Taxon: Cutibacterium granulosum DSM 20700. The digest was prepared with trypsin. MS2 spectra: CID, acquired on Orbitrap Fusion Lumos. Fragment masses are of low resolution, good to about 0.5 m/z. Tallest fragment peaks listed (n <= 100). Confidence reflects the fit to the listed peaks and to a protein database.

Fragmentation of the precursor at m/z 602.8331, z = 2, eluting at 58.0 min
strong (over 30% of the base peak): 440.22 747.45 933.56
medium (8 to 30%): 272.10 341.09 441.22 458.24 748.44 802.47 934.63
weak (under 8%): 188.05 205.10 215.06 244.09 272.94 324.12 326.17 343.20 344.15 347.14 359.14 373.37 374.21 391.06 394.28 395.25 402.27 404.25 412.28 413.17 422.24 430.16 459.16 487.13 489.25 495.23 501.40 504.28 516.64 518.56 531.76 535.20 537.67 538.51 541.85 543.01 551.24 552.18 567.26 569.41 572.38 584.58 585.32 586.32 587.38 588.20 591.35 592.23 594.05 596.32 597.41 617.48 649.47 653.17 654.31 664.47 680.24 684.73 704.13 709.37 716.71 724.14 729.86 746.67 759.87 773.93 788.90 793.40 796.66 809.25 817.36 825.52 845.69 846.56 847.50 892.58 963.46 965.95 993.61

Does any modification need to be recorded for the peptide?
No.

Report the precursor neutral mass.
A neutral mass of 1203.652 Da follows from (m/z − 1.00728) × 2.

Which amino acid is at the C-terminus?
Lysine, K.

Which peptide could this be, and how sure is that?
1. DGVSVPVFGTVK | 99%

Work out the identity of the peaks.
747.45 y7, 440.22 b5-H2O, 933.56 y9, 748.44 y7 13C, 458.24 b5, 934.63 y9 13C, 341.09 b4-H2O, 272.10 b3, 441.22 b5-H2O 13C, 359.14 b4, 846.56 y8, 244.09 a3, 430.16 a5, 459.16 b5 13C, 404.25 y4, 551.24 y5

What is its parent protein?
Succinate--CoA ligase [ADP-forming] subunit alpha (sucD, U1EX27), residues 52 to 63.